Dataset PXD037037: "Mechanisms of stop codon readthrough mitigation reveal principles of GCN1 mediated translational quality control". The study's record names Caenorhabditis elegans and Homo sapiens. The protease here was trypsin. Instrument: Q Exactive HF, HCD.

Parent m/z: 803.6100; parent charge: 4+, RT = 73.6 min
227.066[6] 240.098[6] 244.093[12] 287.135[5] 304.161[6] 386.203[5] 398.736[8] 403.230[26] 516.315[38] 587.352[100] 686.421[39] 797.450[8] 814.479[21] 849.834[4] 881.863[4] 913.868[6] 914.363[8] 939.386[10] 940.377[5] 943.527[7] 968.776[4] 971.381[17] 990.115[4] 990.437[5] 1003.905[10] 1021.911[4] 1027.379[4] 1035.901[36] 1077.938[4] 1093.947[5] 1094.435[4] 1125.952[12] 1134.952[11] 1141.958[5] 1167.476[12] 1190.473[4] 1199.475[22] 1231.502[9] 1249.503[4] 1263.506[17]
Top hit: DQEM[+15.9949]NYEESRREQDDEPTEQVAIVER
Estimated confidence: high
PTMs: oxidation on M4
Calculated monoisotopic mass: 3210.4007 Da
Error: +3.2 ppm
Matched intensity: 81%
Cleavages seen: 11 of 25
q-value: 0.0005
Protein match: Vitellogenin-6 (vit-6, P18948)
Residues whose order the peaks leave open: D1-Q2, E3-D14, P17-T18, E25-R26
Assignments:
304.161 y(2)
403.230 y(3)
516.315 y(4)
587.352 y(5)
686.421 y(6)
814.479 y(7)
943.527 y(8)
990.115 y(24)+++
244.093 b(2)
913.868 b(14)++
971.381 b(15)++
1035.901 b(16)++
1134.952 b(18)++
1199.475 b(19)++
1263.506 b(20)++
287.135 y(2)-NH3
386.203 y(3)-NH3
797.450 y(7)-NH3
398.736 y(7)-H2O++
227.066 b(2)-NH3
1125.952 b(18)-H2O++
1190.473 b(19)-H2O++
914.363 b(14)++ M+1